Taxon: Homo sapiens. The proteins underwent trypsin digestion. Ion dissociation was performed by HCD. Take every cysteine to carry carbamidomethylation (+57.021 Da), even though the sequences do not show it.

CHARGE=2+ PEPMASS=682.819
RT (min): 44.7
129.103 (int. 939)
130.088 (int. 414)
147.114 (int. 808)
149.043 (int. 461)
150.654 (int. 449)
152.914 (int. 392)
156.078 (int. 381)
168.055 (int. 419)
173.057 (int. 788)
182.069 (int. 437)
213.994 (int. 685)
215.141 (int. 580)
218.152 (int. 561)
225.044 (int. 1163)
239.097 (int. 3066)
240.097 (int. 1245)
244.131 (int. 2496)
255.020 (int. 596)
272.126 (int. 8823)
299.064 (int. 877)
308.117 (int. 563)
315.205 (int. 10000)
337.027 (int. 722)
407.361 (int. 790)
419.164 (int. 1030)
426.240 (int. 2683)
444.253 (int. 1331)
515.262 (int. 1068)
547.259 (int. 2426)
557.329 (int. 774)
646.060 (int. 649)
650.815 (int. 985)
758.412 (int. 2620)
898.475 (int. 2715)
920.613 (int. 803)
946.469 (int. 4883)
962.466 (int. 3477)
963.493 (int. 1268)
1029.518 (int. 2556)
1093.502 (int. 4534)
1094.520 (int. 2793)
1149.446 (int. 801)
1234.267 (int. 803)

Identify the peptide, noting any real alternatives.
DGVM[+15.9949]GMNSIEPAK
How sure: fairly confident
Next best: DGVMGM[+15.9949]NSIEPAK - doubtful

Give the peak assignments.
y1-H2O (129.103) | y1-NH3 (130.088) | y1 (147.114) | b2 (173.057) | y2 (218.152) | a3 (244.131) | b3 (272.126) | y3 (315.205) | b4 (419.164) | y4-H2O (426.240) | y4 (444.253) | y10-CH4SO 2+ (515.262) | y10 2+ (547.259) | y5 (557.329) | p-CH4SO 2+ (650.815) | y7 (758.412) | y9 (946.469) | y10-CH4SO (1029.518) | y10 (1093.502)